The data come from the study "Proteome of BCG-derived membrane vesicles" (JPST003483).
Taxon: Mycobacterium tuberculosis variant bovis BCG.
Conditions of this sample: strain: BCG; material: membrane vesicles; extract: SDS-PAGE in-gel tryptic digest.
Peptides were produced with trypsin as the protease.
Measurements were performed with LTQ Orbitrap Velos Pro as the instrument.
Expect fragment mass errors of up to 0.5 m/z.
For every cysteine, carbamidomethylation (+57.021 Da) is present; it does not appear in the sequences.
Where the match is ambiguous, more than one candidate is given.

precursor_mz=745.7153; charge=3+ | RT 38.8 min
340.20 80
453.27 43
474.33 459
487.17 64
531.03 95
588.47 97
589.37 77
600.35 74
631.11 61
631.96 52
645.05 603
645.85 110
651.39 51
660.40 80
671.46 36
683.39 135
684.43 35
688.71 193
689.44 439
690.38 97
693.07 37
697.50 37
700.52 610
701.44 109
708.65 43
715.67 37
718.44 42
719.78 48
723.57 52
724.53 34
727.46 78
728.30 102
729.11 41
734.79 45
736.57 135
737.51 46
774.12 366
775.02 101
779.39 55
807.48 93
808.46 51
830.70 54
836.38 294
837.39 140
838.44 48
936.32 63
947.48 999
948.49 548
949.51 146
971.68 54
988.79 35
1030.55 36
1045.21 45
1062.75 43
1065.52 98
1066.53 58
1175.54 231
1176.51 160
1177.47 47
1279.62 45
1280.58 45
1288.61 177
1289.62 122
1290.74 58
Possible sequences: {"FIGEEIFPGGQLPAQEDIFK": "90%"}
Calculated mass: 2234.1259 Da
Share of listed intensity explained: 65%
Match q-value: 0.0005
From protein: S-adenosylmethionine-dependent methyltransferase UmaA (umaA, Q6MX39)
Neutral mass: 2234.124 Da
Stretches of unproven order: F1-I6, P8-Q11, P13-A14, E16-I18, F19-K20
Fragment ions:
* 651.39 = y5
* 779.39 = y6
* 947.48 = y8
* 474.33 = y8(2+)
* 531.03 = y9(2+)
* 700.52 = y13(2+)
* 774.12 = y14(2+)
* 689.44 = b6
* 836.38 = b7
* 1175.54 = b11
* 588.47 = b11(2+)
* 1288.61 = b12
* 645.05 = b12(2+)
* 971.68 = b18(2+)
* 690.38 = b6 M+1
* 837.39 = b7 M+1
* 948.49 = y8 M+1
* 1176.51 = b11 M+1
* 1289.62 = b12 M+1